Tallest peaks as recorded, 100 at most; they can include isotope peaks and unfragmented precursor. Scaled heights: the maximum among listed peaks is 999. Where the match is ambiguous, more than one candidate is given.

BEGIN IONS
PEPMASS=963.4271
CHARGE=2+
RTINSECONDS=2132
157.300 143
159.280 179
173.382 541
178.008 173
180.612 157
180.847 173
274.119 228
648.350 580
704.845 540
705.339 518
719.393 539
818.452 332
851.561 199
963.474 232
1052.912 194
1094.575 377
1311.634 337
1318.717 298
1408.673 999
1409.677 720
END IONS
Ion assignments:
ion	m/z
b2	274.119
y5	648.350
y12 2+	704.845
y6	719.393
y7	818.452
y9	1094.575
y11	1311.634
y12	1408.673
y12 iso1	1409.677
Match: SWDEPGC[Carbamidomethyl]FEVAPNVYR
ID confidence: 90%
Alternative assignments: none in contention
Monoisotopic mass: 1924.8414 Da; Error: -0.9 ppm; Explained intensity: 62%; Bonds covered: 7 of 15; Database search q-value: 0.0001; From protein: Hydroxyacylglutathione hydrolase (gloB2, A0A0D8FVA7); Species: Ferrimicrobium acidiphilum; Precursor neutral mass: 1924.840 Da

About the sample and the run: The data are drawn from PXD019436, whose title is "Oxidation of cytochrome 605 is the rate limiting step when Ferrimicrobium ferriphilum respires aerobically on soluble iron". Organism: Ferrimicrobium acidiphilum DSM 19497. The sample: strain: DSM 19497; material: cells. The digestion used trypsin. Acquired on Orbitrap Fusion with HCD.